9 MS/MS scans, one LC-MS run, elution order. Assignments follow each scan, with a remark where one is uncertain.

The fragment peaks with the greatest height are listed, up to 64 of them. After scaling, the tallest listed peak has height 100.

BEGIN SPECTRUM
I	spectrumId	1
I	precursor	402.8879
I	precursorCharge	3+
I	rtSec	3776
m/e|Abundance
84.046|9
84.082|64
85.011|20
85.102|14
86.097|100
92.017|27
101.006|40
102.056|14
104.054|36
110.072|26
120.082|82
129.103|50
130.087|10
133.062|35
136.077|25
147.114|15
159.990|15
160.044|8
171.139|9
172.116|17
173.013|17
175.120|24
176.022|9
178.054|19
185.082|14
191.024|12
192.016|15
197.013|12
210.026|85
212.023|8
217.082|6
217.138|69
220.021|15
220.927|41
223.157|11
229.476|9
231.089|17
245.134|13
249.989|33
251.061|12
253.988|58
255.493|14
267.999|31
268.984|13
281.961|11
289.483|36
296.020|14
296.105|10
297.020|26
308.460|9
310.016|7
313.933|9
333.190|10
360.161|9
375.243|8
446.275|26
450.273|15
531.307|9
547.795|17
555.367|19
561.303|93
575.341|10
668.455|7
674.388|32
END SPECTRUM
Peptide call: no reliable match
Neutral mass: 1205.642 Da
A peptide near this m/z would explain some peaks: MLDLTGR (2+, m/z 403.22): y1 175.120, b2 245.134, y3 333.190, b3 360.161, y4 446.275, y5 561.303, y6 674.388

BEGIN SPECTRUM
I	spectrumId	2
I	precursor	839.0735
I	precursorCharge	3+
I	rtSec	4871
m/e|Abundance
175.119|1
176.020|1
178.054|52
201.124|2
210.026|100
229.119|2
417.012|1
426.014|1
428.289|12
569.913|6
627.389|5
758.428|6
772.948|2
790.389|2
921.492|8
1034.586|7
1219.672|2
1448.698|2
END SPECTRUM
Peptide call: no peptide assigned
Neutral mass: 2514.199 Da

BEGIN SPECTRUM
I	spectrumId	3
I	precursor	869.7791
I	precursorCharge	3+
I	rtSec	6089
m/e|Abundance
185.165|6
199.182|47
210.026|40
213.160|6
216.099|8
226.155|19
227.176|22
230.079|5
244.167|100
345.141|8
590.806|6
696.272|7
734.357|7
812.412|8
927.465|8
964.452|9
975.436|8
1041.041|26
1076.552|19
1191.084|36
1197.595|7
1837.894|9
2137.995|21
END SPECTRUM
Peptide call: LINDAGGINGRPVEIIVEDDGTDPK 90%
Matched intensity: 70% | Neutral mass: 2606.315 Da
Marked peaks: {"internal-IV-CO": 185.165, "a2": 199.182, "internal-IV": 213.160, "y2-H2O": 226.155, "b2": 227.176, "internal-ND": 230.079, "y2": 244.167, "y17++": 927.465, "y9": 975.436, "y20++": 1041.041, "y21++": 1076.552, "y23++": 1191.084}

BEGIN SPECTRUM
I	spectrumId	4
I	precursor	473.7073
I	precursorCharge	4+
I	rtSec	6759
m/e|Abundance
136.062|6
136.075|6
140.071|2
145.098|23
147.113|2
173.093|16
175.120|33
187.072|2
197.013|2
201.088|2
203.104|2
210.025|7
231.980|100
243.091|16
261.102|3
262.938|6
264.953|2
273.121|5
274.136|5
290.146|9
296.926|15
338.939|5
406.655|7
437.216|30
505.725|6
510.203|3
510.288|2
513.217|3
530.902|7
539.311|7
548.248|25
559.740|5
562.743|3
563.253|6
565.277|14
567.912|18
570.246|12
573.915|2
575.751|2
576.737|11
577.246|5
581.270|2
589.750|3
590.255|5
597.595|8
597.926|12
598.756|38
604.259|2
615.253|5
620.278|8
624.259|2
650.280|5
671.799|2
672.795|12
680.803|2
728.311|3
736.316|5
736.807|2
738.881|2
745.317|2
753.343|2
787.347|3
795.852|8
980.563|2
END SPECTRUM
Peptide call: no confident match
Neutral mass: 1890.800 Da

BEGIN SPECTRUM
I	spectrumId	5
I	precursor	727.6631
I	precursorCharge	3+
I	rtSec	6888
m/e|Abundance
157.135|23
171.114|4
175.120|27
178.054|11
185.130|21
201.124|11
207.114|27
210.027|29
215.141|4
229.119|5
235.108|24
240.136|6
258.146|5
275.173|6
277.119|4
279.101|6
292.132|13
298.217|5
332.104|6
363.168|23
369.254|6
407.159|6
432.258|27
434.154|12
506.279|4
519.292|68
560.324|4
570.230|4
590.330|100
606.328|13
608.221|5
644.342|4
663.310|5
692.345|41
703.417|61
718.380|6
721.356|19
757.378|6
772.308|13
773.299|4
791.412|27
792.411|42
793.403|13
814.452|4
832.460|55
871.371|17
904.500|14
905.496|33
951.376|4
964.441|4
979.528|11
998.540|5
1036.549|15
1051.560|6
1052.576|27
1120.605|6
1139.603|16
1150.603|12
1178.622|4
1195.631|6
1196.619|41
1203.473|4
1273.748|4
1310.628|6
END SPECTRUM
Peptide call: AYQYDMVC(cam)NGFEIASGSIR 99%
Matched intensity: 56% | Neutral mass: 2179.967 Da
Marked peaks: {"internal-IA-CO": 157.135, "y1": 175.120, "internal-IA": 185.130, "internal-SI": 201.124, "a2": 207.114, "b2": 235.108, "internal-FE": 277.119, "internal-YD": 279.101, "internal-YQ": 292.132, "internal-C(cam)NG": 332.104, "b3": 363.168, "internal-QYD": 407.159, "y4": 432.258, "y5": 519.292, "y6": 590.330, "y7": 703.417, "b6": 772.308, "y8-H2O": 814.452, "y8": 832.460, "b7": 871.371, "y9": 979.528, "y10": 1036.549, "y11": 1150.603, "y12": 1310.628}
Probable co-eluting peptide: SGIGSFLVGESLMR (2+, m/z 726.88): b3 258.146, y4 506.279, y6 692.345, y7 791.412, y8 904.500

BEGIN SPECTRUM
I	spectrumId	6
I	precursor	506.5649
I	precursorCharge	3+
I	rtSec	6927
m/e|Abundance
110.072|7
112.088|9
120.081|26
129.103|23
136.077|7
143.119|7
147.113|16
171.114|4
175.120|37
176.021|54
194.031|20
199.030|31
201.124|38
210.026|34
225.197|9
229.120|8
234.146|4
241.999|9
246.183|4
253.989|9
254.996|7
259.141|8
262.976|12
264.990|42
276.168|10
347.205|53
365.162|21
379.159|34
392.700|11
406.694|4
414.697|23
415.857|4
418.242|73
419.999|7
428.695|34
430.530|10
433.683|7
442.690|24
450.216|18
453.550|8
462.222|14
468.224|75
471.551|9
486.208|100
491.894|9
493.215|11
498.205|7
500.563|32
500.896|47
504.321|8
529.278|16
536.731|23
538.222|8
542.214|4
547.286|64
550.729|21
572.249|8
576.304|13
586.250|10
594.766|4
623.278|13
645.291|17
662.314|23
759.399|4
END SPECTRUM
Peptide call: unassigned
Neutral mass: 1516.673 Da

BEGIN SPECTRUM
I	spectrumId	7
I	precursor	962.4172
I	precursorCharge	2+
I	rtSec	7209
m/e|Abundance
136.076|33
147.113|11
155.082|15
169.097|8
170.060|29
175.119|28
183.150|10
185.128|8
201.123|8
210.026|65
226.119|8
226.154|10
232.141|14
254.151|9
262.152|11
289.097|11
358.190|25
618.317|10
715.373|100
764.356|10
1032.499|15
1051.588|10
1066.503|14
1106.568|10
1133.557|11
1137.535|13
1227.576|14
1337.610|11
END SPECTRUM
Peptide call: none found
Neutral mass: 1922.820 Da

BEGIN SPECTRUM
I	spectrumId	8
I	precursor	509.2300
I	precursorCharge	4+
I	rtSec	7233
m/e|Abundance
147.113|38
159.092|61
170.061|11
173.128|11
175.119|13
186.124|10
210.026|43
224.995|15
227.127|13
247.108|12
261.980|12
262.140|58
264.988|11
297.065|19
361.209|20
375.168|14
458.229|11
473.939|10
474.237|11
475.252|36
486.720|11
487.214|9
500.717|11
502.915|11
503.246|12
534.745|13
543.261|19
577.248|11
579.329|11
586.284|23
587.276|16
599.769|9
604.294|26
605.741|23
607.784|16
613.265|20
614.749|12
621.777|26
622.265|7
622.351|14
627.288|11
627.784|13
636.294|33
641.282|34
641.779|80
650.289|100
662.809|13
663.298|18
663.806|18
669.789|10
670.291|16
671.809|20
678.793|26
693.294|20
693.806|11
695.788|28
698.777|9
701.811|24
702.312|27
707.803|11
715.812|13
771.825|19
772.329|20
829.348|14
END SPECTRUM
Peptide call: none found
Neutral mass: 2032.891 Da

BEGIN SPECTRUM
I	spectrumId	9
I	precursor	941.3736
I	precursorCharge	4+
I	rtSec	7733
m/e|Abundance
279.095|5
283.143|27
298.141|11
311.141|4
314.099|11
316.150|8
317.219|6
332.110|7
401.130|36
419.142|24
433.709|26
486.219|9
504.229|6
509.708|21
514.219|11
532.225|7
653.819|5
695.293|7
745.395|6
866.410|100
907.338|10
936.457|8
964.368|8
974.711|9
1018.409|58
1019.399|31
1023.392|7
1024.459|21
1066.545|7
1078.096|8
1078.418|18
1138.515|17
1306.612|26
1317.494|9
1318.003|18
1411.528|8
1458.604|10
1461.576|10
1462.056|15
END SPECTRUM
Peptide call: unidentified
Neutral mass: 3761.465 Da

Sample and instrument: Protein cleavage by trypsin. The mass spectrometer was Q Exactive.